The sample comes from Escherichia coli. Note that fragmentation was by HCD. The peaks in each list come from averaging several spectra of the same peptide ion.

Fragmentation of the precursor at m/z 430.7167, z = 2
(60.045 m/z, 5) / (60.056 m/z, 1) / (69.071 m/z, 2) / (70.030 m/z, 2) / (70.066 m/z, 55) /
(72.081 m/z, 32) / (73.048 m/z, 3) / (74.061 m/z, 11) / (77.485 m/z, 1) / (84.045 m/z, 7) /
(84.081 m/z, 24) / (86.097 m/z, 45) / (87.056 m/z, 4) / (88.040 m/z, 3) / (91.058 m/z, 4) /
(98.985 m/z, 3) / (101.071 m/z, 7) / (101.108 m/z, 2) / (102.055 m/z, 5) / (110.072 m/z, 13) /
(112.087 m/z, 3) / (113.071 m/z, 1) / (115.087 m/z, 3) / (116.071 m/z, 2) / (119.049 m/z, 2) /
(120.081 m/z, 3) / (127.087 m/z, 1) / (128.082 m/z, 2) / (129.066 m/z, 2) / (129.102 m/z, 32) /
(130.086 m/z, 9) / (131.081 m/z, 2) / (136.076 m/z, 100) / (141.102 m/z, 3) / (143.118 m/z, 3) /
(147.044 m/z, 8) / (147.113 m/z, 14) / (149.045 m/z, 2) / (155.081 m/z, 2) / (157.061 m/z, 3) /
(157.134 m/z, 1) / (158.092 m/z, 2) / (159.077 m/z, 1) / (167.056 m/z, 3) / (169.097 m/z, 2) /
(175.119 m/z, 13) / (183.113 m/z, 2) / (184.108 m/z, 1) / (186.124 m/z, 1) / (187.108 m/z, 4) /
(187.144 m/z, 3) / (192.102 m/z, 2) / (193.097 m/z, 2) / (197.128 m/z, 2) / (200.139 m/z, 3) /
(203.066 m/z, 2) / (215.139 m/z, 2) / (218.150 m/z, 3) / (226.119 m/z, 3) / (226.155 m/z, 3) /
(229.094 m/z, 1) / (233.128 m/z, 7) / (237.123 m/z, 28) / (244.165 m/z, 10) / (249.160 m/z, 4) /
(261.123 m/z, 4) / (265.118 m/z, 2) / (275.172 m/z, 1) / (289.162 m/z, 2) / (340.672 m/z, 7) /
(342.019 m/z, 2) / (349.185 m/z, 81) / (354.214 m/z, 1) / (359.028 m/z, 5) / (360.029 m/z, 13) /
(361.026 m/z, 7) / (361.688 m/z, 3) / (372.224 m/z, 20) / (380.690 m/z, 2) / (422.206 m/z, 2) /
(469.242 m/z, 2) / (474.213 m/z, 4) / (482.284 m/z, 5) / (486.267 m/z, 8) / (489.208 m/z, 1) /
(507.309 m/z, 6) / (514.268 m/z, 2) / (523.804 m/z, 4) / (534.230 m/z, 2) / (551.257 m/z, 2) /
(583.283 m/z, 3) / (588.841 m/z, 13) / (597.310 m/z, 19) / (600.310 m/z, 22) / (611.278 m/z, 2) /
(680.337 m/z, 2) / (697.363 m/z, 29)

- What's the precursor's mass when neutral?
  Neutral mass: 859.419 Da; formula: (m/z − 1.00728) × 2.

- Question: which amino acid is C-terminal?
  Lysine (K)

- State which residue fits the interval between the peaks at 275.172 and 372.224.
  A residue mass of 97.053, that of proline (P), matches the observed gap of 97.052.

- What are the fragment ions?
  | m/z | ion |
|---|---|
| 70.066 | P immonium |
| 84.081 | K-NH3 immonium |
| 87.056 | N immonium |
| 101.071 | internal-GA-CO |
| 101.108 | K immonium |
| 127.087 | internal-PG-CO |
| 129.066 | internal-GA |
| 129.102 | y1-H2O |
| 130.086 | y1-NH3 |
| 136.076 | Y immonium |
| 147.113 | y1 |
| 155.081 | internal-PG |
| 200.139 | y2-H2O |
| 218.150 | y2 |
| 226.119 | internal-PGA |
| 229.094 | internal-NN |
| 233.128 | a2 |
| 261.123 | b2 |
| 275.172 | y3 |
| 340.672 | y7-NH3²⁺ |
| 349.185 | y7²⁺ |
| 354.214 | y4-H2O |
| 372.224 | y4 |
| 422.206 | precursor-NH3²⁺ |
| 469.242 | y5-NH3 |
| 486.267 | y5 |
| 489.208 | b4 |
| 551.257 | internal-PNNPGA |
| 583.283 | y6-NH3 |
| 600.310 | y6 |
| 680.337 | y7-NH3 |
| 697.363 | y7 |

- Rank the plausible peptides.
  YPNNPGAK
Probability correct: 99%

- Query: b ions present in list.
  b2 and b4.

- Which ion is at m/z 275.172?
  Peak m/z 275.172 -> y3: the last 3 residues (GAK), charge 1+.

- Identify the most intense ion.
  Identity of m/z 136.076: Y immonium - the immonium ion of tyrosine.

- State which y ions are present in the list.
  y1, y2, y3, y4, y5, y6 and y7.